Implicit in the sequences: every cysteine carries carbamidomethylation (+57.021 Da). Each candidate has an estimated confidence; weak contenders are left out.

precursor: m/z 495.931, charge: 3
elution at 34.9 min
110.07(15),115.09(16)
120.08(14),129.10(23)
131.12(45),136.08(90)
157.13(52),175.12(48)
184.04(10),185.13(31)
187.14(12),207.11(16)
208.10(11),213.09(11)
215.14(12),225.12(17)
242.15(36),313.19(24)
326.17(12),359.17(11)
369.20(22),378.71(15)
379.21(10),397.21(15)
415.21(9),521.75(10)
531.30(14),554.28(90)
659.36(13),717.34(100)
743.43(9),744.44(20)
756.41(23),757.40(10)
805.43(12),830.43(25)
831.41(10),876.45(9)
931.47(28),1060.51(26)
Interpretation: LQAIETLYGQGHR (confidence 99%)
Modified residues: none; Matched intensity: 67%; Bonds covered: 9 of 12; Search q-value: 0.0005; Precursor neutral mass: 1484.771 Da
Interpreted peaks:
110.07: H immonium
136.08: Y immonium
157.13: int AI-CO
175.12: y1+
185.13: int AI
187.14: int TL-CO
215.14: int TL
225.12: b2-NH3+
242.15: b2+
313.19: b3+
359.17: y6++
369.20: y3+
415.21: int AIET
521.75: y9-H2O++
554.28: y5+
717.34: y6+
830.43: y7+
931.47: y8+
1060.51: y9+

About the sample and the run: Enzyme used for proteolysis: trypsin. Instrument | Q Exactive HF-X.